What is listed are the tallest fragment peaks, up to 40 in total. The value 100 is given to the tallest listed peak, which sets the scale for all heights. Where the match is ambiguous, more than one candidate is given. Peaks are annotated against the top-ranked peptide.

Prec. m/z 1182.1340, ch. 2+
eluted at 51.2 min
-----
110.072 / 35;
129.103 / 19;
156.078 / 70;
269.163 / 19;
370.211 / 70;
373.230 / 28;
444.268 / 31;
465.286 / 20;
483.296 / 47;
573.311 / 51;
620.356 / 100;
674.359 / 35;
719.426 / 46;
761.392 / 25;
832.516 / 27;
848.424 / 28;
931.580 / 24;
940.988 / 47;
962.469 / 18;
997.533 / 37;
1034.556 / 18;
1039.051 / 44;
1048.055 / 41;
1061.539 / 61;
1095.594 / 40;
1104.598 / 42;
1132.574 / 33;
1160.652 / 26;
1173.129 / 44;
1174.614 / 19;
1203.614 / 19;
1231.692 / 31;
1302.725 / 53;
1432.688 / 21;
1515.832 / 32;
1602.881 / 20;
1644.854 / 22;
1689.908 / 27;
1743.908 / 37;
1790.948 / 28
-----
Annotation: [(156.078, "y(1)"), (269.163, "y(2)"), (370.211, "y(3)"), (483.296, "y(4)"), (620.356, "y(5)"), (719.426, "y(6)"), (832.516, "y(7)"), (931.580, "y(8)"), (1160.652, "y(10)"), (1231.692, "y(11)"), (1302.725, "y(12)"), (1515.832, "y(15)"), (1602.881, "y(16)"), (1689.908, "y(17)"), (1790.948, "y(18)"), (373.230, "b(3)"), (444.268, "b(4)"), (573.311, "b(5)"), (674.359, "b(6)"), (761.392, "b(7)"), (848.424, "b(8)"), (962.469, "b(10)"), (1061.539, "b(11)"), (1132.574, "b(12)"), (1203.614, "b(13)"), (1432.688, "b(15)"), (1644.854, "b(17)"), (1743.908, "b(18)"), (940.988, "b(19)^2+"), (997.533, "b(20)^2+"), (1048.055, "b(21)^2+"), (1104.598, "b(22)^2+"), (465.286, "y(4)-18"), (1039.051, "b(21)-18^2+"), (1095.594, "b(22)-18^2+"), (1173.129, "precursor-18^2+"), (110.072, "H immonium")]
Sequence: KMIAETSSGGVAANDVIVHITLH
How sure: 99%
PTMs: none
Chemical formula: C102H171N29O33S
Calculated monoisotopic mass: 2362.2315 Da
Explained intensity: 96%
Bond coverage: 18 of 22
Taxon: Homo sapiens
Stretches of unproven order: K1-I3, N14-D15

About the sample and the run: The biological material was derived from Homo sapiens. Fragmentation technique: HCD.